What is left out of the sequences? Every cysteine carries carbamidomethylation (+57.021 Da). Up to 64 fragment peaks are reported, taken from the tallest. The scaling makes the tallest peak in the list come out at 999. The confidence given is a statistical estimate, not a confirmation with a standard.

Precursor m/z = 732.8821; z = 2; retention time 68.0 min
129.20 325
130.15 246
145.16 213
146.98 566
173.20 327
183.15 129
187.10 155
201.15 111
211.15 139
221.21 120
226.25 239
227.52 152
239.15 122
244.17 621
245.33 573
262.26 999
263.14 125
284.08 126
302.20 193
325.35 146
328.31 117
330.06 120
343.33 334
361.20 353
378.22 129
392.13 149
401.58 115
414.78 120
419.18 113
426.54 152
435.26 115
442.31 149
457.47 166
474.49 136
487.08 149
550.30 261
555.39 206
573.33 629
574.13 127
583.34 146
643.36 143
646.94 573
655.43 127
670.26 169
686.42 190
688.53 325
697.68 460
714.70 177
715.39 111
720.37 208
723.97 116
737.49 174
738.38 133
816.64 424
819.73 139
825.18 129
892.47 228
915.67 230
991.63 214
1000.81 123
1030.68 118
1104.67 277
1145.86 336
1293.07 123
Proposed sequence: ATFDDVKDVIVDK
Reliability: 99%
Formula: C65H105N15O23
Backbone bonds with an ion: 11 of 12
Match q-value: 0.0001
Neutral mass: 1463.750 Da
Residues the ladder does not order: D12-K13
Assignments:
262.26: y2
573.33: y5 or y10^2+
646.94: y11^2+
697.68: y12^2+
816.64: y7
361.20: y3
1145.86: y10
343.33: y3-H2O
173.20: b2
688.53: y6
129.20: y1-H2O
1104.67: b10
550.30: b5
915.67: y8
892.47: b8
991.63: b9
145.16: a2
302.20: b3-H2O
474.49: y4
1030.68: y9
723.97: prec-H2O^2+
435.26: b4

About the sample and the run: Digestion protease: trypsin. Acquired with HCD fragmentation. MS2 resolution: low (0.5 m/z tolerance).